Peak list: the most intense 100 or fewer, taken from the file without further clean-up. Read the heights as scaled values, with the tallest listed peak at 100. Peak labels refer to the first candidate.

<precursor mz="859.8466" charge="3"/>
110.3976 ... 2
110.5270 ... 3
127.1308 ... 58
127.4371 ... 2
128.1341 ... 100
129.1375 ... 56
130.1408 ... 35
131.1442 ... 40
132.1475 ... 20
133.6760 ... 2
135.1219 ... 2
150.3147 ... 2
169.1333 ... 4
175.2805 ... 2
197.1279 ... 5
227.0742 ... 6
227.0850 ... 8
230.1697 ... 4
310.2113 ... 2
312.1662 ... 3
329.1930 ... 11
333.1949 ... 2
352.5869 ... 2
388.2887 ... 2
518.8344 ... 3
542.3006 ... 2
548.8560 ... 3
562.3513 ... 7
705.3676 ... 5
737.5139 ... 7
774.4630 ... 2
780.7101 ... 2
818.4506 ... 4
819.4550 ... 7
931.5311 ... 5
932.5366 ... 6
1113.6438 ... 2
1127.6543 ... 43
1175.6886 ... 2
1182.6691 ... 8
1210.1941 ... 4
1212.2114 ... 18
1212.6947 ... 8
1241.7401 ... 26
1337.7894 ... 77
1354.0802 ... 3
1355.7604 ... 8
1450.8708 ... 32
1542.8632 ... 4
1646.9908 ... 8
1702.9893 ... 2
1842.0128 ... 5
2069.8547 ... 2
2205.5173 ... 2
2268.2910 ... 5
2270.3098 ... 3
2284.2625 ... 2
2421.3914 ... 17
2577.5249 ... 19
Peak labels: y3 +PGR at 329.1930; y5 +NV at 542.3006; y6 +Y at 705.3676; y7 +L at 818.4506; y8 +I at 931.5311; y10 +PV at 1127.6543; y12 +DL at 1355.7604; b1 +[+304.2071]-K[+304.2071] at 737.5139; b4++ +VAE at 518.8344; b5++ +S at 562.3513; b7 +VD at 1337.7894; b8 +L at 1450.8708; b9++ +P at 774.4630; b10 +V at 1646.9908; y3-NH3 at 312.1662; prec at 2577.5249; int PV-CO at 169.1333; int PV at 197.1279; int LPV at 310.2113; tag reporter at 127.1308; tag reporter at 128.1341; tag reporter at 129.1375; tag reporter at 130.1408; tag reporter at 131.1442; tag reporter at 132.1475; y8 isotope at 932.5366
Top candidate: [+304.2071]-K[+304.2071]VAESVDLPVILYNVPGR (high, 99%)
Molecular formula: C106[13C]14H199N25[15N]4O32 | Calculated monoisotopic mass: 2576.5187 Da | Precursor mass error: -0.3 ppm | Backbone bonds with an ion: 12 of 17 | Measured neutral mass: 2576.518 Da

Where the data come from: Digestion: trypsin. Data acquired on Orbitrap Exploris 480. Fragment m/z values are singly charged equivalents where a charge could be assigned, and as recorded otherwise.